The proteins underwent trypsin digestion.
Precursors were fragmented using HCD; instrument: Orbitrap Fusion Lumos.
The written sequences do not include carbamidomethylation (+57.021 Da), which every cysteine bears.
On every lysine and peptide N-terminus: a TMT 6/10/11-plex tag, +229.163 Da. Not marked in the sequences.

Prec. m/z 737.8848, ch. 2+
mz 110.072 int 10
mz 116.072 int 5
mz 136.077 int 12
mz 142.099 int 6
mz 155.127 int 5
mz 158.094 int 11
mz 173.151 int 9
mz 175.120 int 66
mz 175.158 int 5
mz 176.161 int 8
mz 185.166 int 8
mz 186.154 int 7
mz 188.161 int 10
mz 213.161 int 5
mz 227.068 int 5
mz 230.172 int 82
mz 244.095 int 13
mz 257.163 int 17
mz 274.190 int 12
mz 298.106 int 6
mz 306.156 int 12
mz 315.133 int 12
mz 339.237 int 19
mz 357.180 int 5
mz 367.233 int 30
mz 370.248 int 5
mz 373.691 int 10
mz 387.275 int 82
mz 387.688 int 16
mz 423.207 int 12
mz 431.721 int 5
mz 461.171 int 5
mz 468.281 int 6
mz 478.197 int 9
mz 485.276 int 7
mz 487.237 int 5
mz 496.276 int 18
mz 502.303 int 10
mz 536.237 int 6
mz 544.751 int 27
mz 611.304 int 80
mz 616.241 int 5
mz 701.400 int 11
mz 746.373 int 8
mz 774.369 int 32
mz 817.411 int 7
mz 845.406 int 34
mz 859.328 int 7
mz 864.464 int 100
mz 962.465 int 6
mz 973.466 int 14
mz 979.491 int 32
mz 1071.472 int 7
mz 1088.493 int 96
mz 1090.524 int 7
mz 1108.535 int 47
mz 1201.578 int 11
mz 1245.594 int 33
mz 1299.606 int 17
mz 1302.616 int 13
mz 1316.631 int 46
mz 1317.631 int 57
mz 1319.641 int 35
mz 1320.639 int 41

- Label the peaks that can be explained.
  110.072 → immonium H
136.077 → immonium Y
158.094 → y1-NH3
175.120 → y1
185.166 → internal IV-CO
213.161 → internal IV
230.172 → tag ion
244.095 → internal QD
257.163 → y2-NH3
274.190 → y2
315.133 → internal AQD
339.237 → a1
357.180 → internal QDI
367.233 → b1
370.248 → y3-NH3
387.275 → y3
423.207 → b5^2+
468.281 → a2
478.197 → internal DYAQ
485.276 → y4-NH3
487.237 → b6^2+
496.276 → b2
502.303 → y4
536.237 → b7-NH3^2+
544.751 → b7^2+
611.304 → b3
701.400 → y6
746.373 → a4
774.369 → b4
817.411 → a5
845.406 → b5
864.464 → y7
962.465 → y8-NH3
973.466 → b6
979.491 → y8
1071.472 → b7-NH3
1088.493 → b7
1090.524 → y9-H2O
1108.535 → y9
1201.578 → b8

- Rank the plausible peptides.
  HEDYAQDIVR
Confidence in the match: very strong